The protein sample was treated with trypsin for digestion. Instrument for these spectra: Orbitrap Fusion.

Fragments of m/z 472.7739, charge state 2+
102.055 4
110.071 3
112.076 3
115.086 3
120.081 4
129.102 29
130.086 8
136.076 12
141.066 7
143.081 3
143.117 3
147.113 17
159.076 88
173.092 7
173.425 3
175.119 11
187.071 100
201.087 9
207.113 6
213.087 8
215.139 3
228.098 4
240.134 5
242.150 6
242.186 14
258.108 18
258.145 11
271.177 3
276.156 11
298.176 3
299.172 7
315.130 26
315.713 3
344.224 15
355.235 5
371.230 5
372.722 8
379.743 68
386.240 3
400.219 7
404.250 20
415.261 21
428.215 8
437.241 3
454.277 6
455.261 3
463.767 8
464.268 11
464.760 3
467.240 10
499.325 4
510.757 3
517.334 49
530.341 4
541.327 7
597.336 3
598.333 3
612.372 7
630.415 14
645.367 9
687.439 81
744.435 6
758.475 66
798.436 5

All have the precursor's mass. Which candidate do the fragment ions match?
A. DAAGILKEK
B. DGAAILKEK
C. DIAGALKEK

It is A, DAAGILKEK. In terms of matched b and y ions, the counts are 16 for A, 10 for B and 7 for C.

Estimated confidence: secure
Fragment matches:
y1	147.113
y2	276.156
y3	404.250
y4	517.334
y5	630.415
y5²⁺	315.713
y6	687.439
y6²⁺	344.224
y7	758.475
y7²⁺	379.743
y8²⁺	415.261
b2	187.071
b3	258.108
b4	315.130
b5	428.215
b8	798.436
y1-H2O	129.102
y1-NH3	130.086
y2-H2O	258.145
y3-H2O	386.240
y4-H2O	499.325
y7-NH3²⁺	371.230
a2	159.076
a5	400.219
precursor-H2O²⁺	463.767
AA-CO internal	115.086
AA internal	143.081
AGI internal	242.150
LK internal	242.186
AGIL internal	355.235
Imm-E	102.055